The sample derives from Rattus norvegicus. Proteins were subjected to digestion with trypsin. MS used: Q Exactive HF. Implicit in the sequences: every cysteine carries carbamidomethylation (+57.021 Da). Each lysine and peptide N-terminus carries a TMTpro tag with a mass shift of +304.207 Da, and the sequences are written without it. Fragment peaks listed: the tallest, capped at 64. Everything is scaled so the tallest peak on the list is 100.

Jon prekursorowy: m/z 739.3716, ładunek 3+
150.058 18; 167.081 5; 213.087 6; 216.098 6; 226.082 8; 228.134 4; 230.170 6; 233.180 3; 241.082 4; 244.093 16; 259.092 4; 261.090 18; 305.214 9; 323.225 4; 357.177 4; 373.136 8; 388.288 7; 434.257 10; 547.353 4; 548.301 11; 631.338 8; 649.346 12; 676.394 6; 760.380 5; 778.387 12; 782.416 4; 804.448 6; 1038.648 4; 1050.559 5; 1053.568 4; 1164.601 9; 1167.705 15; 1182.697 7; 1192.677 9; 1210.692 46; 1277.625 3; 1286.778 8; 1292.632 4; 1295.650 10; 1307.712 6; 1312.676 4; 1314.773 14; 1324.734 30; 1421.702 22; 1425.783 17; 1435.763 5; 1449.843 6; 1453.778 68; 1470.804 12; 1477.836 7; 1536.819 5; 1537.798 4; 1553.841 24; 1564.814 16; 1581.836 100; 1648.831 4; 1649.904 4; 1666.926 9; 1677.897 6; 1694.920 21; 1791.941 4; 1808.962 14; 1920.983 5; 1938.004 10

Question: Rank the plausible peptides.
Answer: ENTEKNEQINEEM
Probability correct: 99%

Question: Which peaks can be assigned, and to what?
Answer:
150.058 y1
216.098 int(NT)
226.082 int(NE-18)
228.134 int(IN)
241.082 int(EE-18)
244.093 int(NE)
259.092 int(EE)
261.090 y2-18
305.214 cleaved tag
357.177 int(INE)
373.136 int(NEE)
434.257 b1
547.353 int(KN)
548.301 b2
631.338 b3-18
649.346 b3
676.394 int(EKN)
760.380 b4-18
778.387 b4
782.416 b8-18(2+)
804.448 int(KNEQ)
1182.697 a5
1192.677 b5-18
1210.692 b5
1307.712 b6-17
1324.734 b6
1421.702 y9-17
1425.783 a7
1435.763 b7-18
1453.778 b7
1553.841 a8
1564.814 b8-17
1581.836 b8
1666.926 a9
1677.897 b9-17
1694.920 b9
1791.941 b10-17
1808.962 b10
1920.983 b11-17
1938.004 b11

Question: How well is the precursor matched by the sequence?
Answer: That is an error of +0.3 ppm, since the calculated m/z is 739.3714.

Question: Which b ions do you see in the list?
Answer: b1, b2, b3, b4, b5, b6, b7, b8, b9, b10 and b11.